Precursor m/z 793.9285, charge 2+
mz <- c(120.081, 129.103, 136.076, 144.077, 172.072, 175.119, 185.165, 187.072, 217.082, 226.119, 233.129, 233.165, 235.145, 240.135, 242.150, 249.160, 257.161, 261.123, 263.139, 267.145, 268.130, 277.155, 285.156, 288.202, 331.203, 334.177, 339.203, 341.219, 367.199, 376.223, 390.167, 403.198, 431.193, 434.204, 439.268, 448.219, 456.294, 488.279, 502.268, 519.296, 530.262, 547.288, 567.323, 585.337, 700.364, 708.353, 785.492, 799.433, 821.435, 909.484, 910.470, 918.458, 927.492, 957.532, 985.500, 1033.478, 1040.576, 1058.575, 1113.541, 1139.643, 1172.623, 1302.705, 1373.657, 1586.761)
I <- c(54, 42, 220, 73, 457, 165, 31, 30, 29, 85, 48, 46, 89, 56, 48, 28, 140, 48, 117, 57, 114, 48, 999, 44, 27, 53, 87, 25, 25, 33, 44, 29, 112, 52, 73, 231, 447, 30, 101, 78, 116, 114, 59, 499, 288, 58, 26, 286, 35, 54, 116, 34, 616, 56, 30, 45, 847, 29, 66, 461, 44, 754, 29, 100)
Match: NGIYVIQVDEPALR
Chance of being right: 99%
Mods: none
Elemental formula: C71H115N19O22
Monoisotopic mass: 1585.8464 Da
Precursor error: -2.5 ppm
Share of listed intensity explained: 85%
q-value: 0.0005
Protein: 5-methyltetrahydropteroyltriglutamate--homocysteine S-methyltransferase (SMACR_05345, A0A8S8ZWH3)
Position in protein: 601-614
Protein's organism: Sordaria macrospora
Measured neutral mass: 1585.842 Da
Interpreted peaks: 175.119 (y1), 288.202 (y2), 456.294 (y4), 585.337 (y5), 700.364 (y6), 799.433 (y7), 927.492 (y8), 1040.576 (y9), 1139.643 (y10), 1302.705 (y11), 172.072 (b2), 285.156 (b3), 448.219 (b4), 547.288 (b5), 439.268 (y4-NH3), 567.323 (y5-H2O), 909.484 (y8-H2O), 910.470 (y8-NH3), 267.145 (b3-H2O), 268.130 (b3-NH3), 431.193 (b4-NH3), 530.262 (b5-NH3), 985.500 (b9-NH3), 144.077 (a2), 257.161 (a3), 519.296 (a5), 235.145 (internal YV-CO), 242.150 (internal IQ), 249.160 (internal IY-CO), 263.139 (internal YV), 277.155 (internal IY), 334.177 (internal GIY), 341.219 (internal VIQ), 376.223 (internal IYV), 136.076 (imm. Y)

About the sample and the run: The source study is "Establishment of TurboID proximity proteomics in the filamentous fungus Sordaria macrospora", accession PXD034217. Organism(s): Sordaria macrospora. The sample: material: mycelium; medium: Sordaria Westergaard's medium with 50 nM biotin and 40 mg/L arginine; time: 4 days growth; treatment: biotin boost 10 µM, 30 min; extract: biotin affinity purification (Strep-Tactin). Cleaved with trypsin. Mass spectrometer used: Q Exactive HF. Charge deconvolution was applied to those fragments whose charge was readable.